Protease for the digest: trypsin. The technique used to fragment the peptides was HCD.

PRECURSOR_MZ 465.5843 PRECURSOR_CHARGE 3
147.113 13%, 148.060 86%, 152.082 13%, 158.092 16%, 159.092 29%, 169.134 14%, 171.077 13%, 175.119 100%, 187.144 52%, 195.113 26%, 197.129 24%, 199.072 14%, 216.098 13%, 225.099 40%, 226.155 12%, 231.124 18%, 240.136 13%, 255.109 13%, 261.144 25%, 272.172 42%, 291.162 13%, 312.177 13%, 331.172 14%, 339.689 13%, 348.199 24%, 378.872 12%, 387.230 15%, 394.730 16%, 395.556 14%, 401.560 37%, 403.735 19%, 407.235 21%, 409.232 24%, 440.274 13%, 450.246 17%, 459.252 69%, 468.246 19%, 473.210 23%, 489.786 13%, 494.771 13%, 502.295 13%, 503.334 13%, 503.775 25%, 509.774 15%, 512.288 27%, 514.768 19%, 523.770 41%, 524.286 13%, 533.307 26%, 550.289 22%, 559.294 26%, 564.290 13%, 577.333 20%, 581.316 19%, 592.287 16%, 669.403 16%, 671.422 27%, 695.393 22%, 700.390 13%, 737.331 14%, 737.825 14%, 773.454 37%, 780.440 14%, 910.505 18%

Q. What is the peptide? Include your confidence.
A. HSSRLPKEAQLE
How sure: 99%
Competing matches: n/a

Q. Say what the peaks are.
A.
y(1) 148.060
b(2) 225.099
y(2) 261.144
b(5)++ 291.162
b(6)-NH3++ 331.172
b(6)++ 339.689
b(7)-H2O++ 394.730
b(7)++ 403.735
b(8)-H2O++ 459.252
b(9)-H2O++ 494.771
b(9)++ 503.775
y(9)-H2O++ 533.307
b(10)-NH3++ 559.294
b(5)-NH3 564.290
b(5) 581.316

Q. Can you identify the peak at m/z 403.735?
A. m/z 403.735 is identified as b(7)++, representing the first 7 residues (HSSRLPK), charge 2+.